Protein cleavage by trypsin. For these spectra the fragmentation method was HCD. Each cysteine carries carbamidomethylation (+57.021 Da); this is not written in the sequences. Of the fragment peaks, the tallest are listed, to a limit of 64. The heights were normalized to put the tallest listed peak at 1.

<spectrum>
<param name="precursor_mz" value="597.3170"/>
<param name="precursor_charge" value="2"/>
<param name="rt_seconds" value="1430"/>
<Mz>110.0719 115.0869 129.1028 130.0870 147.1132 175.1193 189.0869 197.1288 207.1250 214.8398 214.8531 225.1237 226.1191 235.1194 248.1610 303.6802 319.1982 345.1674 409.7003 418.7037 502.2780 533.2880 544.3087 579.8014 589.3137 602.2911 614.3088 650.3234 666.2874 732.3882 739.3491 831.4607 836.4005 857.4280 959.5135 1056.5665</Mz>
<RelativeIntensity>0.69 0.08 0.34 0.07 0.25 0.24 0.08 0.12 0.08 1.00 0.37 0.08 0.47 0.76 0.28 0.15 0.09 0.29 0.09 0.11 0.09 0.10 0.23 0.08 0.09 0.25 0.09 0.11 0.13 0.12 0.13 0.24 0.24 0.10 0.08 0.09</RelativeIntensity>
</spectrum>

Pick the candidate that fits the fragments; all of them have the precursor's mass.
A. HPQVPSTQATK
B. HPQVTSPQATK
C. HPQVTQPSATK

HPQVTSPQATK, candidate B. Matched b and y ions per candidate: 8 for A, 10 for B and 8 for C.

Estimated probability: 99%
Annotated peaks: 147.1132 y1, 248.1610 y2, 319.1982 y3, 544.3087 y5, 732.3882 y7, 831.4607 y8, 959.5135 y9, 1056.5665 y10, 235.1194 b2, 650.3234 b6, 129.1028 y1-H2O, 130.0870 y1-NH3, 614.3088 y6-NH3, 345.1674 b3-H2O, 857.4280 b8-H2O, 207.1250 a2, 189.0869 internal TS, 226.1191 internal PQ, 110.0719 imm H